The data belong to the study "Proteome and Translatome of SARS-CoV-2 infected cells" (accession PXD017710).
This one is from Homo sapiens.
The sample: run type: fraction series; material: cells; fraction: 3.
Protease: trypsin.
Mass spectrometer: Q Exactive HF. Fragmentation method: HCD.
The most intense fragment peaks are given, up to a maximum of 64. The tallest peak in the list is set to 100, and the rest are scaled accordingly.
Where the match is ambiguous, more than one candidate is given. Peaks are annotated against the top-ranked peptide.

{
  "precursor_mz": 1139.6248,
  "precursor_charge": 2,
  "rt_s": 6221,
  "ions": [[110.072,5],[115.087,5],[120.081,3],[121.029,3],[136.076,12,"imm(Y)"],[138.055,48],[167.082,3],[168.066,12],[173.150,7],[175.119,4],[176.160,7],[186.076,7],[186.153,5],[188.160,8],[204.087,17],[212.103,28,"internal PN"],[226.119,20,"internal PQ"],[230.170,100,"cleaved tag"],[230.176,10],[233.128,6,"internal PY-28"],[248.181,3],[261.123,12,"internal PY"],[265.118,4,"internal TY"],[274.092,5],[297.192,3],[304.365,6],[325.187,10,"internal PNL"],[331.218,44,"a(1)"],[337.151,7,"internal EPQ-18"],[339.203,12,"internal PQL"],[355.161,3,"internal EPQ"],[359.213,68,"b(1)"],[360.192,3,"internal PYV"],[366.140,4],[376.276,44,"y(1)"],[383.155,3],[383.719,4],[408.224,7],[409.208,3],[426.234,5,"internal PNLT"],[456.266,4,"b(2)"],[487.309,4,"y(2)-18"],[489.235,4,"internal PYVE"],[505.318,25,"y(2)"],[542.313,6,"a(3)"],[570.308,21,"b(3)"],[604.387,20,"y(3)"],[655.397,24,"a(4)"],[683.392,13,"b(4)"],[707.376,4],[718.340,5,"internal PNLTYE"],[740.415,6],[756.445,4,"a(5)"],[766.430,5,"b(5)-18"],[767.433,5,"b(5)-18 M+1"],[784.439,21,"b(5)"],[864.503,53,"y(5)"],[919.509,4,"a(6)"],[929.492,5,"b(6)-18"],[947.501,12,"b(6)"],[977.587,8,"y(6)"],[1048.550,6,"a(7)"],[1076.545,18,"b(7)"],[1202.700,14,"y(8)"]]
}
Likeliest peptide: (+229.16)-EPNLTYEPQLPYVEK(+229.16) [almost certain, 99%]
Modified residues: a TMT 6/10/11-plex tag on the N-terminus and a TMT 6/10/11-plex tag on K15; Molecular formula: C100[13C]8H166N20[15N]2O31; Calculated monoisotopic mass: 2277.2298 Da; Precursor error: +2.3 ppm; Bond coverage: 12 of 14; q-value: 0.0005